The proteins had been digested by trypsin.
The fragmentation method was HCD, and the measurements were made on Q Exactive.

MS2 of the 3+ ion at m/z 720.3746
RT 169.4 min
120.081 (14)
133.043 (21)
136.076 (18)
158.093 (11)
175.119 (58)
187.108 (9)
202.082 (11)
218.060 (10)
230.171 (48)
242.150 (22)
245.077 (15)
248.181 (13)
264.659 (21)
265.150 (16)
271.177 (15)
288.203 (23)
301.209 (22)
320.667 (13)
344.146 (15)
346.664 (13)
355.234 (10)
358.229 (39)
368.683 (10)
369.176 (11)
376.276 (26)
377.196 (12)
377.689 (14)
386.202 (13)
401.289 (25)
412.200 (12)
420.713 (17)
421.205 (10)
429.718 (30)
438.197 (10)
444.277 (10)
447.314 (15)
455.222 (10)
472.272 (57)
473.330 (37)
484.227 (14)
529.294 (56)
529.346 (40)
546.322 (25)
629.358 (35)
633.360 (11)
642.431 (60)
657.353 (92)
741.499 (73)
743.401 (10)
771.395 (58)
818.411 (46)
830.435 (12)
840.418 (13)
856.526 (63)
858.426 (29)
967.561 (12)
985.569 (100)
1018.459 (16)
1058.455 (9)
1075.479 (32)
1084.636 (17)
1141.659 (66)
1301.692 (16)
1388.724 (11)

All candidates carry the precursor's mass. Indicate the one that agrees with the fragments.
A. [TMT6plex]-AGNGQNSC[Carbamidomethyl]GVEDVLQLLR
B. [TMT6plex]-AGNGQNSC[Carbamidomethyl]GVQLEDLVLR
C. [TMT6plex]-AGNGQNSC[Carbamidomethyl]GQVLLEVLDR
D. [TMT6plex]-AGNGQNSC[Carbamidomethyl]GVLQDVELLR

Which one? A, [TMT6plex]-AGNGQNSC[Carbamidomethyl]GVEDVLQLLR. Matches (b and y ions) = 21 for A, 16 for B, 14 for C and 17 for D.

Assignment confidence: confident, 99%
Assigned peaks: 133.043 is C(cam) immonium; 158.093 is y(1)-NH3; 175.119 is y(1); 202.082 is internal NS; 218.060 is internal C[Carbamidomethyl]G; 230.171 is whole tag; 242.150 is internal LQ; 245.077 is internal ED; 271.177 is y(2)-NH3; 288.203 is y(2); 301.209 is b(1); 344.146 is internal VED; 355.234 is internal LQL; 358.229 is b(2); 401.289 is y(3); 444.277 is a(3); 472.272 is b(3); 529.294 is b(4); 529.346 is y(4); 629.358 is a(5); 642.431 is y(5); 657.353 is b(5); 741.499 is y(6); 743.401 is a(6); 771.395 is b(6); 830.435 is a(7); 840.418 is b(7)-H2O; 856.526 is y(7); 858.426 is b(7); 967.561 is y(8)-H2O; 985.569 is y(8); 1018.459 is b(8); 1058.455 is b(9)-NH3; 1075.479 is b(9); 1084.636 is y(9); 1141.659 is y(10); 1301.692 is y(11); 1388.724 is y(12)